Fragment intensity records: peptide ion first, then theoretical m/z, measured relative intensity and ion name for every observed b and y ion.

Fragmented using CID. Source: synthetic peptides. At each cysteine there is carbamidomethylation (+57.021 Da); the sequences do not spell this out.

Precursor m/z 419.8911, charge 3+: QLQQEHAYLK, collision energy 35
380.703	38	y6++
444.732	100	y7++
499.738	38	b8++
508.762	31	y8++
556.280	8	b9++

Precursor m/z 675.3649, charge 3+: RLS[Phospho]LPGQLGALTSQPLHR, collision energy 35
213.135	2	y3++
219.099	3	b3++
261.661	11	y4++
270.192	9	b2
275.641	3	b4++
312.178	14	y2
325.690	3	y5++
352.678	2	b6++
369.206	10	y6++
416.707	10	b7++
419.730	14	y7++
425.262	6	y3
437.191	5	b3
473.250	21	b8++
476.272	16	y8++
501.760	22	b9++
511.791	15	y9++
522.315	100	y4
537.279	9	b10++
540.301	18	y10++
550.275	16	b4
593.821	13	b11++
596.844	17	y11++
644.345	53	b12++
647.328	88	b5
650.373	54	y5
660.873	53	y12++
687.861	2	b13++
689.383	7	y13++
704.349	10	b6
737.405	93	y6
751.890	13	b14++
794.452	30	y15++
800.416	5	b15++
832.408	33	b7
838.453	92	y7
856.958	7	b16++
877.951	19	y16++
925.488	29	b17++
934.493	8	y17++
945.492	14	b8
951.537	28	y8
1002.513	9	b9
1022.574	9	y9
1073.550	47	b10
1079.596	15	y10
1186.634	10	b11
1192.680	3	y11

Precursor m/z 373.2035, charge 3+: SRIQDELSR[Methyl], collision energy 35
189.135	8	y1
195.129	11	y3++
243.145	19	b4++
244.140	11	b2
259.650	3	y4++
276.167	69	y2
300.659	21	b5++
317.164	10	y5++
357.224	14	b3
365.180	100	b6++
381.193	1	y6++
389.251	93	y3
421.722	50	b7++
437.735	10	y7++
465.238	3	b8++
485.283	18	b4
518.293	9	y4
600.310	9	b5
633.320	11	y5
729.353	9	b6